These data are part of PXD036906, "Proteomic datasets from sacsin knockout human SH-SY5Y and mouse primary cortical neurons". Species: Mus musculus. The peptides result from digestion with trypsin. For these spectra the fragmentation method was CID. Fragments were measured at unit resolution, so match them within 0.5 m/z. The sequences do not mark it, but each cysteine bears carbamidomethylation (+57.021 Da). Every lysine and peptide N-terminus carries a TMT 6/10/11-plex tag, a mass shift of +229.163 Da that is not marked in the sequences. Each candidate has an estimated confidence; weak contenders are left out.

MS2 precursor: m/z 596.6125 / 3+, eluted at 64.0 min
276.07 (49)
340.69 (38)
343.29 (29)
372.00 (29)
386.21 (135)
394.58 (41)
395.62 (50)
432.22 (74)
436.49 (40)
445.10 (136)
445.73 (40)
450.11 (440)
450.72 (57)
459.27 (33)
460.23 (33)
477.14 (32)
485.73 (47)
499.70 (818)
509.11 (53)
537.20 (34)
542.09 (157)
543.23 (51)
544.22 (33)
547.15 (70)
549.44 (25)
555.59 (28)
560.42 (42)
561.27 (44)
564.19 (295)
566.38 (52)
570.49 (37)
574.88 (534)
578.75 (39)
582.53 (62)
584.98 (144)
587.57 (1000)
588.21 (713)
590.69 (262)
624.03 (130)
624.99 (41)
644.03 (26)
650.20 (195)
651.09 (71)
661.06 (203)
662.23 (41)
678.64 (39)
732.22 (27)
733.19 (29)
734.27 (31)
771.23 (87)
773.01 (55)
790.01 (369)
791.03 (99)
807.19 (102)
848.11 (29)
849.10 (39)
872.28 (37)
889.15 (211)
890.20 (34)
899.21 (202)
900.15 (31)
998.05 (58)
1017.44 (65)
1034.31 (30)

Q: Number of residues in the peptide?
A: Peptide length = 12 residues.

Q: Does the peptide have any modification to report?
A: Nope.

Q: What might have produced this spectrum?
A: YACFQVENDQER, 0.99

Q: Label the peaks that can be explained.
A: 395.62 -> y6++ | 445.10 -> y7++ | 450.11 -> b5++ | 499.70 -> b6++ | 509.11 -> y8++ | 547.15 -> y4 | 564.19 -> b7++ | 582.53 -> y9++ | 590.69 -> precursor-H2O+++ | 624.03 -> b3 | 624.99 -> b3 iso1 | 661.06 -> y5 | 662.23 -> y5 iso1 | 771.23 -> b4 | 790.01 -> y6 | 791.03 -> y6 iso1 | 807.19 -> b11++ | 889.15 -> y7 | 890.20 -> y7 iso1 | 899.21 -> b5 | 900.15 -> b5 iso1